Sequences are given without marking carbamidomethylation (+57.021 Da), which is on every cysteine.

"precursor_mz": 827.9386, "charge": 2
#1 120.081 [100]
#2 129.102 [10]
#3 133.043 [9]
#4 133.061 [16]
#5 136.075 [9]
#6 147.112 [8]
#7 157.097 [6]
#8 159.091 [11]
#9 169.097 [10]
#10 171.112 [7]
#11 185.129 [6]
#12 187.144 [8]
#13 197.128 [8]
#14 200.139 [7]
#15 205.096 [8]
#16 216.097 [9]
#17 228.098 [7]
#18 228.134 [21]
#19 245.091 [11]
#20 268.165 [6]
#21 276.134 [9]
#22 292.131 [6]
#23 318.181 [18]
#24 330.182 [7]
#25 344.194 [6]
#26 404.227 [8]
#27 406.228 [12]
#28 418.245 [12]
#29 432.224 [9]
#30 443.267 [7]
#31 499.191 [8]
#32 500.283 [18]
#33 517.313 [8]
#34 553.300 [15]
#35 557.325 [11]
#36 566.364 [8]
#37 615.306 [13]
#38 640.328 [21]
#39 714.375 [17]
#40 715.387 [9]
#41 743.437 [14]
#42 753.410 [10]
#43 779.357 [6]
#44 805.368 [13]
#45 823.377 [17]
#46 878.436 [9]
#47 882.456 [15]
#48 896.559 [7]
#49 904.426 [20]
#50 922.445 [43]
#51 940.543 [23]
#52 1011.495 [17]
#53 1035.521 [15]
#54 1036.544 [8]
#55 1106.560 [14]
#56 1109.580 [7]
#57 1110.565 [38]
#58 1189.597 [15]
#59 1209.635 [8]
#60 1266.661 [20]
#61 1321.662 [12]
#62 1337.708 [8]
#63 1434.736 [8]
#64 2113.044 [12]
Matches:
- LGFAGVVQ[Deamidated]EISFGTTK - 99%
Monoisotopic mass: 1653.8614 Da
Precursor mass error: +0.8 ppm
Matched intensity: 39%
Cleavages seen: 12 of 15
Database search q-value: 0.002
Organism: Mus musculus
Measured neutral mass: 1653.863 Da
Identified fragments: 147.112: y(1)+, 406.228: y(4)+, 553.300: y(5)+, 640.328: y(6)+, 753.410: y(7)+, 882.456: y(8)+, 1011.495: y(9)+, 1110.565: y(10)+, 1209.635: y(11)+, 1266.661: y(12)+, 171.112: b(2)+, 318.181: b(3)+, 129.102: y(1)-H2O+, 228.134: internal AGV, 276.134: internal GFA, 292.131: internal SFG, 120.081: F immonium

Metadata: The analysed material came from Mus musculus. The protease used was trypsin. For these measurements the instrument was Q Exactive Plus. The peak lists were processed by MaxQuant, which moves fragments of known charge to their 1+ m/z.